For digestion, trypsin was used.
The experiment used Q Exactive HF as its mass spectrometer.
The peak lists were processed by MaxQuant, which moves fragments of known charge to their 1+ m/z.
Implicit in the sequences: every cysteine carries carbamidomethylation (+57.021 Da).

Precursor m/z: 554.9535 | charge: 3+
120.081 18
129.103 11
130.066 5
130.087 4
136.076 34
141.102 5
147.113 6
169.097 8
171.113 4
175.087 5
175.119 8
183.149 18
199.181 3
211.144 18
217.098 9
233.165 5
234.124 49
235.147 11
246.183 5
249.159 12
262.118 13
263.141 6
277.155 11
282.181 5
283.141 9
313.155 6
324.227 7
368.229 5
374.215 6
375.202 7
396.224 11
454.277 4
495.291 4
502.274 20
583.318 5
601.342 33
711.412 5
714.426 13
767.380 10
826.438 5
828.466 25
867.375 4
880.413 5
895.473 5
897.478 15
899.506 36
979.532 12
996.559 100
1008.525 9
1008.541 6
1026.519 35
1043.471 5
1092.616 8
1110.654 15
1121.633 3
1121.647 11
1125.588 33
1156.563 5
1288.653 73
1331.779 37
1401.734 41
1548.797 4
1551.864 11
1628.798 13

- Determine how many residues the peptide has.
  The peptide has 14 residues.

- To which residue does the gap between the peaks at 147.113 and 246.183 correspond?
  The step is 99.070; valine (V) has residue mass 99.068 and matches it.

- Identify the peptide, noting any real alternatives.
  NFIYVEADKEAHVK [99%]

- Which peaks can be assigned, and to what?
  147.113 = y1; 246.183 = y2; 454.277 = y4; 583.318 = y5; 711.412 = y6; 826.438 = y7; 897.478 = y8; 1026.519 = y9; 1125.588 = y10; 1288.653 = y11; 1401.734 = y12; 1548.797 = y13; 262.118 = b2; 375.202 = b3; 129.103 = y1-H2O; 130.087 = y1-NH3; 234.124 = a2; 120.081 = immonium F; 136.076 = immonium Y